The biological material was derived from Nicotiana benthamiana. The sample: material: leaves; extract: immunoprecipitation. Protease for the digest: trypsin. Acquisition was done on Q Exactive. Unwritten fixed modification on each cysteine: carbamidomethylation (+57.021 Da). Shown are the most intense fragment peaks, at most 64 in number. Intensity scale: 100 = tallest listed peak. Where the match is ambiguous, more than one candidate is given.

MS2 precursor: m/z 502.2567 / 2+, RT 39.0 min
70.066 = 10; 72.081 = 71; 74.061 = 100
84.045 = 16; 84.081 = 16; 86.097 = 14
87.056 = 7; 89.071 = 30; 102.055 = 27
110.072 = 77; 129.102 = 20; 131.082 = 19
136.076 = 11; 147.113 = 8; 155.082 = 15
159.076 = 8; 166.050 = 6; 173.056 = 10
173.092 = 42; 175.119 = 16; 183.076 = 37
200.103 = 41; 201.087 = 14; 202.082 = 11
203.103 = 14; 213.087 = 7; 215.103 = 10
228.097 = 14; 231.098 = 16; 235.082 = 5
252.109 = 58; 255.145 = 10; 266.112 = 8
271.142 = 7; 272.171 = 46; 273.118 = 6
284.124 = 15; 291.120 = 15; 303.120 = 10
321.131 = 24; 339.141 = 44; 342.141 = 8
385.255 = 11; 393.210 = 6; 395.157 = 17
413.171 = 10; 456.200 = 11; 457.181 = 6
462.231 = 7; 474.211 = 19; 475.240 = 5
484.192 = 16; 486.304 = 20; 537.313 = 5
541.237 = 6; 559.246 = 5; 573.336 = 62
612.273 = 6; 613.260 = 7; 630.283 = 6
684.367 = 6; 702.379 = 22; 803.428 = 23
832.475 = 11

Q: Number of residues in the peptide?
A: 9 residues long.

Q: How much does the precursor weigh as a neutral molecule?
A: Computed: 1002.499 Da. Method: (m/z − 1.00728) × 2.

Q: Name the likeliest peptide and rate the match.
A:
  EATESTIPR - high

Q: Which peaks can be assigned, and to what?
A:
70.066 → immonium P
74.061 → immonium T
84.045 → immonium E-H2O
86.097 → immonium L/I
102.055 → a1
173.092 → a2
175.119 → y1
183.076 → b2-H2O
201.087 → b2
255.145 → y2-NH3
272.171 → y2
284.124 → b3-H2O
385.255 → y3
393.210 → y7-H2O++
413.171 → b4-H2O
486.304 → y4
573.336 → y5
684.367 → y6-H2O
702.379 → y6
803.428 → y7

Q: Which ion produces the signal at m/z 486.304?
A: m/z 486.304 corresponds to y4, i.e. the last 4 residues (TIPR), charge 1+.

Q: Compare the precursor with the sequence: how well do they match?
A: The calculated m/z is 502.2564, so the error is +0.7 ppm.